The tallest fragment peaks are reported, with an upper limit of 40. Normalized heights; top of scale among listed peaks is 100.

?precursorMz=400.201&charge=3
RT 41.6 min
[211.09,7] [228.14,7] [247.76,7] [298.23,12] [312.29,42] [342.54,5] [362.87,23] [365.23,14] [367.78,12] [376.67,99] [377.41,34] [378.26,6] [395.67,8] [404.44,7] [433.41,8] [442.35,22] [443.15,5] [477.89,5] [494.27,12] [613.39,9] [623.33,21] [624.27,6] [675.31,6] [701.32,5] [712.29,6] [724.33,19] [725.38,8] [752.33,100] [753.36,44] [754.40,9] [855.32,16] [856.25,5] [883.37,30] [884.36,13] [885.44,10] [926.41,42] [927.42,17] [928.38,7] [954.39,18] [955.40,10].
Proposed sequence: ARHEEEMALL (prob. 99%)
Chemical formula: C50H83N15O17S
Explained intensity: 67%
Backbone bonds with an ion: 7 of 9
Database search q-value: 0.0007
Precursor neutral mass: 1197.581 Da
Peptide ends: one end was not made by the enzyme
Order not fixed by the main ion series: A1-R2
Annotation: {"211.09": "b2-NH3", "228.14": "b2", "247.76": "b4^2", "298.23": "y3-H2O", "312.29": "b5^2", "365.23": "b3", "367.78": "b6-H2O^2", "376.67": "b6^2", "433.41": "b7-H2O^2", "442.35": "b7^2", "477.89": "b8^2", "494.27": "b4", "623.33": "b5", "624.27": "b5 13C", "752.33": "b6", "753.36": "b6 13C", "883.37": "b7", "884.36": "b7 13C", "954.39": "b8", "955.40": "b8 13C"}

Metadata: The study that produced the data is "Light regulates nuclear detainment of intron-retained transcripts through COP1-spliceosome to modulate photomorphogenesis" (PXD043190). Organism: Arabidopsis thaliana. Cleaved with trypsin. Fragment spectra were generated by HCD and measured on Orbitrap Fusion. Fragments were measured at unit resolution, so match them within 0.5 m/z.